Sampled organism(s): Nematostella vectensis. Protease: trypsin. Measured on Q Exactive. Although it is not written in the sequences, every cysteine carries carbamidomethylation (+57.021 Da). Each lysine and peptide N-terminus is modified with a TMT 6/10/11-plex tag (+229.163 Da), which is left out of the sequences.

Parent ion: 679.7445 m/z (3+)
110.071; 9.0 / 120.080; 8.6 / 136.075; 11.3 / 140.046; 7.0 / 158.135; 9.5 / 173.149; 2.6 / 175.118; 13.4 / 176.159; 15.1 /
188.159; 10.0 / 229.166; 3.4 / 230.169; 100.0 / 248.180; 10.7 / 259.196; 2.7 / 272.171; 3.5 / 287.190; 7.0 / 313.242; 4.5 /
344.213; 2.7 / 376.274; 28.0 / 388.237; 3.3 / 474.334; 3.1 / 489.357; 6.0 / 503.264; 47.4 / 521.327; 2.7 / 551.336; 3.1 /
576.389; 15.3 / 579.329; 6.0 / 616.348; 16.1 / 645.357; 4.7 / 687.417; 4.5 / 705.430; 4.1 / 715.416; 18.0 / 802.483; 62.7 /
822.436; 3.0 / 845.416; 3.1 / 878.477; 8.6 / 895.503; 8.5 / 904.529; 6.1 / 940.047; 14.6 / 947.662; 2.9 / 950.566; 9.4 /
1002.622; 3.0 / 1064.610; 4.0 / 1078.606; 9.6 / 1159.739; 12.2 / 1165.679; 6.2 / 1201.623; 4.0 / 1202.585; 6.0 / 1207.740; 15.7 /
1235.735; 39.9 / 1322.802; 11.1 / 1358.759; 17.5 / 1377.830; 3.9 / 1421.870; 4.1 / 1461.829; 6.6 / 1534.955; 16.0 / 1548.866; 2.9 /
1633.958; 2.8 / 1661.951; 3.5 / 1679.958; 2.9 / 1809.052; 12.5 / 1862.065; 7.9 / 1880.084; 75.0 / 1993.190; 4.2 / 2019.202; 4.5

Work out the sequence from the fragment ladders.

The precursor is at m/z 679.7445, its charge is 3+, and its neutral mass is 2036.212 Da.

y ions read from the C-terminal end; the starting point is water plus a proton (19.018):
y1 376.274: +357.256 = K(+229.16)
y2 489.357: +113.083 = L/I
y3 576.389: +87.032 = S
y4 705.430: +129.041 = E
y5 802.483: +97.053 = P
y6 1159.739: +357.256 = K(+229.16)
y7 1322.802: +163.063 = Y
y8 1421.870: +99.068 = V
y9 1534.955: +113.085 = L/I
Interval from the last y ion to the full peptide (MH+): 502.26 = perhaps C(+57.02) + L/I, or S + W, after taking off the terminal +229.16 (order unknown)

Start at 1.007 (a proton) and follow the b series from the N-terminus:
b1 287.190: +286.183 = G with the terminal +229.16
b2 388.237: +101.047 = T
b3 503.264: +115.027 = D
b4 616.348: +113.084 = L/I
b5 715.416: +99.068 = V
b6 878.477: +163.061 = Y
b7 1235.735: +357.258 = K(+229.16)
b9 1461.829: +226.094 = perhaps E + P (order unknown)
b10 1548.866: +87.037 = S
b11 1661.951: +113.085 = L/I
Going from the last b ion to the whole peptide (MH+ minus water): 357.26 = K(+229.16)

Sequence matched: GTDLVYKPESLK (theoretical mass 2036.213 Da). These steps cannot tell L from I.

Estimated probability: 99%
Fragment matches: 376.27 -> y1, 489.36 -> y2, 576.39 -> y3, 705.43 -> y4, 802.48 -> y5, 1159.74 -> y6, 1322.80 -> y7, 1421.87 -> y8, 1534.96 -> y9, 287.19 -> b1, 388.24 -> b2, 503.26 -> b3, 616.35 -> b4, 715.42 -> b5, 878.48 -> b6, 1235.74 -> b7, 1461.83 -> b9, 1548.87 -> b10, 1661.95 -> b11, 687.42 -> y4-H2O, 344.21 -> y4-H2O^2+, 259.20 -> a1, 1207.74 -> a7, 1633.96 -> a11, 521.33 -> YK internal, 136.08 -> imm Y, 230.17 -> intact tag